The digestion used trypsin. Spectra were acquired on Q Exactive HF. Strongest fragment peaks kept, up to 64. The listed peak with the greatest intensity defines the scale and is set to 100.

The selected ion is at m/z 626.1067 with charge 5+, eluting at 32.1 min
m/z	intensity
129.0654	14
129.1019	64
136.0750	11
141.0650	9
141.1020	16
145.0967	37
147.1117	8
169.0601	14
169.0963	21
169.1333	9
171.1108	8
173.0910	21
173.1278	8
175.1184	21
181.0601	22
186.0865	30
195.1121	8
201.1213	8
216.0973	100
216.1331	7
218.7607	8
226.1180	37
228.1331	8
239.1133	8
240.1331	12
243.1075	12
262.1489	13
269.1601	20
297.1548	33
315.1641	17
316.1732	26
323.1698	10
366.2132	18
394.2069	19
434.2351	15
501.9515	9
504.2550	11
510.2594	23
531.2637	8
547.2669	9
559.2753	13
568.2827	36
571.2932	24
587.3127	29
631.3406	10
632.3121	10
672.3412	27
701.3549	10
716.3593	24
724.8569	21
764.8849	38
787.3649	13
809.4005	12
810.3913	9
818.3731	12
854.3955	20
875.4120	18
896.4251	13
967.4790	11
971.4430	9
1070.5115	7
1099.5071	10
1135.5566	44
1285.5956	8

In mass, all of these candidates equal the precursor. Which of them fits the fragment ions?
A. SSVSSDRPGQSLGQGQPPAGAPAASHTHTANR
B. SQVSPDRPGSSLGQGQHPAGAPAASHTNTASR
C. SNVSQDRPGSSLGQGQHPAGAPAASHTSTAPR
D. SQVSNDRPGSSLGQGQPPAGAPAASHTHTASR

D
Match counts for b and y ions: 1 for A, 6 for B, 5 for C and 18 for D.

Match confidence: confident
Ions assigned: b2 216.0973 | y11 1135.5566 | y16^2+ 764.8849 | int(QP) 226.1180 | int(TA-28) 145.0967 | y11^2+ 568.2827 | b3-18 297.1548 | int(GQ) 186.0865 | y6 672.3412 | y15^2+ 716.3593 | y5 571.2932 | y16^3+ 510.2594 | y1 175.1184 | int(PA) 169.0963 | int(TA) 173.0910 | int(QPPA) 394.2069 | b3 315.1641 | int(PA-28) 141.1020 | y4 434.2351 | int(AG) 129.0654 | y8 896.4251 | b7 787.3649 | y2 262.1489 | y11-18^2+ 559.2753 | y7 809.4005 | int(APA) 240.1331 | int(GQG) 243.1075 | y9 967.4790 | int(QPP) 323.1698 | y13^2+ 632.3121 | b13 1285.5956 | int(PP) 195.1121 | int(LG) 171.1108 | int(SL) 201.1213 | int(SL-28) 173.1278 | int(HT) 239.1133 | int(QV) 228.1331